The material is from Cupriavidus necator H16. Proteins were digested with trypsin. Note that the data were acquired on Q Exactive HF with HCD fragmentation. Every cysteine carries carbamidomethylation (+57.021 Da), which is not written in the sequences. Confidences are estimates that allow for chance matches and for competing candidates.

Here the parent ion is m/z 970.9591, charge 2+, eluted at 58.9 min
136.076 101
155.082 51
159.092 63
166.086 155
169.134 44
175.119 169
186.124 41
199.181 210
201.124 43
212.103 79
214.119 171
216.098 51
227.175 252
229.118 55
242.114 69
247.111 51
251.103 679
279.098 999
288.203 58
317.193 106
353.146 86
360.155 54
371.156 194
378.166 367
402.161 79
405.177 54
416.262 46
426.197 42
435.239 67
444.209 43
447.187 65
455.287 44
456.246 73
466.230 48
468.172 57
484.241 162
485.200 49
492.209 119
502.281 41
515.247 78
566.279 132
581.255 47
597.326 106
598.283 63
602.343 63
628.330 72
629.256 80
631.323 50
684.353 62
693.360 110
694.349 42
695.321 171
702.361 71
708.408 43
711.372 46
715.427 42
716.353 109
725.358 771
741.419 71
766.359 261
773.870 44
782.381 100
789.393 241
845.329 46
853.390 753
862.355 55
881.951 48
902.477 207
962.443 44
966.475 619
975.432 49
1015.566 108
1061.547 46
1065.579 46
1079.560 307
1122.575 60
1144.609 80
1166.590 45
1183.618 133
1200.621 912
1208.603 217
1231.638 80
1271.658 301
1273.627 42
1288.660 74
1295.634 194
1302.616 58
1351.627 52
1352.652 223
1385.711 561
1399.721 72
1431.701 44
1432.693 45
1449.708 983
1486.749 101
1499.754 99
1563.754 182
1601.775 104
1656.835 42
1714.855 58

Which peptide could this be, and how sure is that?
DYVNPGSEILSAEMM[Oxidation]LR [strong]; DYVNPGSEILSAEM[Oxidation]MLR [very weak]
Too few site-determining ions to place the modification firmly.

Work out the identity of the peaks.
y1 +R (175.119), y2 +L (288.203), y3 +M[Oxidation] (435.239), y4 +M (566.279), y5 +E (695.321), y6 +A (766.359), y7 +S (853.390), y8 +L (966.475), y9 +I (1079.560), y10 +E (1208.603), y11 +S (1295.634), y12 +G (1352.652), y13 +P (1449.708), y13++ (725.358), y14 +N (1563.754), y14++ (782.381), b2 +DY (279.098), b3 +V (378.166), b4 +N (492.209), b8 (862.355), y4-CH4SO (502.281), y5-CH4SO (631.323), y6-CH4SO (702.361), y7-CH4SO (789.393), y8-CH4SO (902.477), y9-CH4SO (1015.566), y9-H2O (1061.547), y10-CH4SO (1144.609), y11-CH4SO (1231.638), y12-CH4SO (1288.660), y13-CH4SO (1385.711), y13-H2O (1431.701), y13-NH3 (1432.693), y13-CH4SO++ (693.360), y13-H2O++ (716.353), y14-CH4SO (1499.754), y14-NH3++ (773.870), b3-H2O (360.155), b6-NH3 (629.256), b8-NH3 (845.329), a2 (251.103), precursor-NH3++ (962.443), int(PG) (155.082), int(VN-CO) (186.124), int(IL-CO) (199.181), int(LS) (201.124), int(NP) (212.103), int(VN) (214.119), int(IL) (227.175), int(PGS) (242.114), int(PGSE) (371.156), int(PGSEI) (484.241), int(PGSEIL) (597.326), immonium Y (136.076)

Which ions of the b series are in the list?
b2, b3, b4 and b8.

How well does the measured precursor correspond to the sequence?
The calculated m/z equals 970.9583; accordingly, the error equals +0.9 ppm.

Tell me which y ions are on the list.
y1, y2, y3, y4, y5, y6, y7, y8, y9, y10, y11, y12, y13 and y14.